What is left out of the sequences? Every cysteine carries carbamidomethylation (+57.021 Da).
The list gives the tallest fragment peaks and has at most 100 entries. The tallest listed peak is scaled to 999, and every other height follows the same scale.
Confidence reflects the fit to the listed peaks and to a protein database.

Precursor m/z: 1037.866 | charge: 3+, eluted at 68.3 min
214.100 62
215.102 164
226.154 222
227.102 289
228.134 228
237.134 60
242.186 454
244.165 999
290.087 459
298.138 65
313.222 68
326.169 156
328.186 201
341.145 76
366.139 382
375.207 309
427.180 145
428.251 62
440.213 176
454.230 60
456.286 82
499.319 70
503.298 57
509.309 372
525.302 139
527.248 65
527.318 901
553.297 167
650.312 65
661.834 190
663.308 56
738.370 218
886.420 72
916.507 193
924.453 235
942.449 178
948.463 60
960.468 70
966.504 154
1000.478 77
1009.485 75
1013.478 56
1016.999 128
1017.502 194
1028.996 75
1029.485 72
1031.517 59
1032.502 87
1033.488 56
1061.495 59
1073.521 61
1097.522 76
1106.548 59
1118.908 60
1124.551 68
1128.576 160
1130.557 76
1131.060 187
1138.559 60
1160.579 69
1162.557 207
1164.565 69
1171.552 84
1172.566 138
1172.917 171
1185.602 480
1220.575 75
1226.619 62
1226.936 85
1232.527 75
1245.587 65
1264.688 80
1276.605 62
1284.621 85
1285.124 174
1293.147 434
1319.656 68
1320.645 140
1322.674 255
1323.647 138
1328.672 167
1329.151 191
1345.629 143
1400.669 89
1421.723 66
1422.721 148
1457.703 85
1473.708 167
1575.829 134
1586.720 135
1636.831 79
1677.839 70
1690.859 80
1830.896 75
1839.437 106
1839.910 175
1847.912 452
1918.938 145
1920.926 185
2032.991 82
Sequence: VDIKAPEVNLNAPDVDVHGPDWNLKMPK (prob. 99%)
Modifications: none | Formula: C139H219N37O42S | Theoretical neutral mass: 3110.5859 Da | Explained intensity: 62% | Organism: Homo sapiens
Fragment annotation: 244.165 = y2 | 527.318 = b5 | 1185.602 = y10 | 242.186 = int(IK) | 1847.912 = y16 | 1293.147 = y23^2 | 509.309 = b5-18 | 375.207 = y3 | 227.102 = int(PE) | 1322.674 = y11 | 924.453 = y16^2 | 228.134 = int(NL) | 226.154 = y2-18 | 328.186 = b3 | 1017.502 = y18^2 13C | 916.507 = y7 | 661.834 = y11^2 | 1131.060 = y20^2 13C | 440.213 = int(PEVN) | 1285.124 = y23-17^2 13C | 553.297 = int(PEVNL) | 1328.672 = y24^2 | 215.102 = b2 | 1128.576 = y9 | 326.169 = int(PEV) | 966.504 = y26^3 | 1918.938 = y17 | 427.180 = int(PDVD) | 1575.829 = b15 | 1016.999 = y18^2 | 1284.621 = y23-17^2 | 456.286 = b4 | 2032.991 = y18 | 1690.859 = b16 | 1264.688 = b12 | 1130.557 = y20^2 | 1830.896 = y16-17 | 1319.656 = y24-18^2 | 313.222 = int(IKA) | 1421.723 = y12 | 298.138 = int(APE) | 428.251 = int(DIKA) | 1073.521 = y19^2 | 237.134 = int(VH) | 1031.517 = y8 | 503.298 = y4 | 663.308 = int(PDVDVH)

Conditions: Biological source: Homo sapiens. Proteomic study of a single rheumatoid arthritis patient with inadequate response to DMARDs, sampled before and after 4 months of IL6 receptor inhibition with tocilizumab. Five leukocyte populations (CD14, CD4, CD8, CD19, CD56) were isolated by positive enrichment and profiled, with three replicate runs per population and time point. The sample: clinical group: rheumatoid arthritis; material: CD14+ monocytes; method: LC-MS/MS Q Exactive. Digest: trypsin. The spectra were recorded with HCD fragmentation.